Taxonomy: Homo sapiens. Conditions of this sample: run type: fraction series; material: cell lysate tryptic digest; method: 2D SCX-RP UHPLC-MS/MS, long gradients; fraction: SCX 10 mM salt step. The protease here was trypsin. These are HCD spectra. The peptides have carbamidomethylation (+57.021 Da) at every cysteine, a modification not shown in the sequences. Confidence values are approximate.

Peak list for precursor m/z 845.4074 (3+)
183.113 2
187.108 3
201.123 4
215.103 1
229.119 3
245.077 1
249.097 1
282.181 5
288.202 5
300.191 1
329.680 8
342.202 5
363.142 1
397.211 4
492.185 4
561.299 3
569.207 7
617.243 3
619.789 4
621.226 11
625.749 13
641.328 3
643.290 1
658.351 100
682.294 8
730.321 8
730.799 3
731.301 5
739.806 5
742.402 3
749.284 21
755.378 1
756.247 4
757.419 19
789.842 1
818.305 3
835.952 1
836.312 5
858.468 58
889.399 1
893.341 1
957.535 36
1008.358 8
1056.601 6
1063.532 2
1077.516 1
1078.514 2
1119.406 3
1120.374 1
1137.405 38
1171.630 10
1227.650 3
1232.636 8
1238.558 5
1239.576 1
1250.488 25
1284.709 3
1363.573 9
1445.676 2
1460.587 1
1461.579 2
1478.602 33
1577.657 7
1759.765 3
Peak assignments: y_2 +LR = 288.202 | y_5 +SGE = 561.299 | y_6 +P = 658.351 | y_6^2+ = 329.680 | y_7 +V = 757.419 | y_8 +T = 858.468 | y_9 +V = 957.535 | y_10 +V = 1056.601 | y_11 +D = 1171.630 | y_12 +L = 1284.709 | b_2 +(pyro)-QH = 249.097 | b_3 +N = 363.142 | b_4 +E = 492.185 | b_5 +E = 621.226 | b_6 +Q = 749.284 | b_7 +S = 836.312 | b_8 +G = 893.341 | b_9 +D = 1008.358 | b_10 +E = 1137.405 | b_10^2+ = 569.207 | b_11 +L = 1250.488 | b_11^2+ = 625.749 | b_12 +L = 1363.573 | b_12^2+ = 682.294 | b_13 +D = 1478.602 | b_13^2+ = 739.806 | b_14 +V = 1577.657 | b_16^2+ +VT = 889.399 | y_6-NH3 = 641.328 | b_7-H2O = 818.305 | b_10-H2O = 1119.406 | b_10-NH3 = 1120.374 | b_11-NH3^2+ = 617.243 | b_13-H2O = 1460.587 | b_13-NH3 = 1461.579 | b_13-H2O^2+ = 730.799 | b_13-NH3^2+ = 731.301 | b_16-H2O = 1759.765 | internal VT-H2O = 183.113 | internal DV-CO = 187.108 | internal VT = 201.123 | internal DV = 215.103 | internal LD = 229.119 | internal DE = 245.077 | internal VVT-H2O = 282.181 | internal VVT = 300.191 | internal LLD = 342.202
What it could be: {"(pyro)-QHNEEQSGDELLDVVTVPSGELR": "secure, 99%"}
Modified residues: cyclisation to pyroglutamate on the N-terminus
Molecular formula: C106H168N30O42
Monoisotopic mass: 2533.1932 Da
Share of listed intensity explained: 90%
Organism: Homo sapiens
Neutral mass: 2533.200 Da
Order not shown by the fragments: Q1-H2, S19-E21, L22-R23